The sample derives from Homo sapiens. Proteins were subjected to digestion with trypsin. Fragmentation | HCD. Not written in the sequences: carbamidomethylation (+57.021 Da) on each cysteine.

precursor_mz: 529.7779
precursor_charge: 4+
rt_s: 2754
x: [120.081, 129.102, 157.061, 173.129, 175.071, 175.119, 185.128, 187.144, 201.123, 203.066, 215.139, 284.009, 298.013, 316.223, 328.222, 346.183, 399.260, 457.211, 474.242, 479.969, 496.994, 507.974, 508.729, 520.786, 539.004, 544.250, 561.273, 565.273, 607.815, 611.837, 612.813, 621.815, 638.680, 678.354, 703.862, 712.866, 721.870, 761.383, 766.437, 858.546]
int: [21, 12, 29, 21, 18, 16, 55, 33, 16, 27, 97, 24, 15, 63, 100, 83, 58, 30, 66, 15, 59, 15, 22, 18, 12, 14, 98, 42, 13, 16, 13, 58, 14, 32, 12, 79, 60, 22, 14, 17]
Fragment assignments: [(175.12, "y1"), (346.18, "y3"), (474.24, "y4"), (561.27, "y5"), (761.38, "y7"), (766.44, "y13^2"), (638.68, "y17^3"), (203.07, "b2"), (508.73, "b9^2"), (565.27, "b10^2"), (621.82, "b11^2"), (678.35, "b12^2"), (721.87, "b13^2"), (457.21, "y4-17"), (544.25, "y5-17"), (612.81, "b11-18^2"), (712.87, "b13-18^2"), (175.07, "a2"), (173.13, "int IS-28"), (201.12, "int IS"), (120.08, "imm. F")]
Proposed peptides:
* SDTSGHFQRLLISLSQGNR 0.99
PTMs: none
Elemental formula: C89H146N30O30
Precursor error: +0.2 ppm
Backbone bonds with an ion: 11 of 18
Neutral mass: 2115.082 Da